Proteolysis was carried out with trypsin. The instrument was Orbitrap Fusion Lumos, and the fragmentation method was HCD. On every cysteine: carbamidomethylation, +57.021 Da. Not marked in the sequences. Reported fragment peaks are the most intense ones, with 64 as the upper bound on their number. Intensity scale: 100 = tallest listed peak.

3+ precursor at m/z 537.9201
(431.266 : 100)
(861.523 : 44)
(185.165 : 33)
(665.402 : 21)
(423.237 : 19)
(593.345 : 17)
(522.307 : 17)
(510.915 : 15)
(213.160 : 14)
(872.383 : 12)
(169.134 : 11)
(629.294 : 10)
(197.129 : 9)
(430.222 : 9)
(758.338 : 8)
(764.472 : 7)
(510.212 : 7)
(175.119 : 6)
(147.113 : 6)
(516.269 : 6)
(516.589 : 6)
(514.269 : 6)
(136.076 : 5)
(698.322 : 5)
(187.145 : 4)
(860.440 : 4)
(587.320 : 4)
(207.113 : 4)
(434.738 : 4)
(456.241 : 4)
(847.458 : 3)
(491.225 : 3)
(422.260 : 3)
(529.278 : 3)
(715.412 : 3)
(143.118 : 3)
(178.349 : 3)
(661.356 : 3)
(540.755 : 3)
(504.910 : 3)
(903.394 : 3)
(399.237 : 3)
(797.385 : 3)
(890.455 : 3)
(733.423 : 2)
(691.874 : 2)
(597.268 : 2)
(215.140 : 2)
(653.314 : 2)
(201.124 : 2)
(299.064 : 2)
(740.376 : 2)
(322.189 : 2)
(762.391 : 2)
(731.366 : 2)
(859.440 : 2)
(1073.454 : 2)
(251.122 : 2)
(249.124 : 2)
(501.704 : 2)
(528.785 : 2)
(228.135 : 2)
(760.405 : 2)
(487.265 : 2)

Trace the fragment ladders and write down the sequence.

The precursor m/z of 537.9201 at charge 3+ translates to a neutral mass of 1610.738 Da.

From a start of water plus a proton (19.018), the y ions read from the C-terminal end:
y1 175.119: +156.101 = R
y2 322.189: +147.070 = F
y3 423.237: +101.048 = T
y4 522.307: +99.070 = V
y5 593.345: +71.038 = A
y6 740.376: +147.031 = M(+15.99)
The last y ion falls 871.37 short of MH+, which corresponds to a gap, left open

Start at 1.007 (a proton) and follow the b series from the N-terminus:
b(n) 399.237: +398.230 = a gap, left open
b(n) 514.269: +115.032 = D
b(n) 629.294: +115.025 = D
b(n) 758.338: +129.044 = E
b(n) 872.383: +114.045 = N

Result: {398.230}DDENM(ox)AVTFR, incomplete where a mass is shown.

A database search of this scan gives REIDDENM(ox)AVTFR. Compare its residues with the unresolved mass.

REI weighs 398.228, for the gap of 398.230.
Whole peptide: calculated 1610.736 Da, measured 1610.738.

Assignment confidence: near certain, 99%
Fragment ions: 175.119: y_1, 249.124: b_4-NH3++, 322.189: y_2, 399.237: b_3, 423.237: y_3, 501.704: b_8-NH3++, 510.212: b_8++, 514.269: b_4, 516.589: precursor-CH4SO+++, 522.307: y_4, 593.345: y_5, 629.294: b_5, 740.376: y_6, 758.338: b_6, 872.383: b_7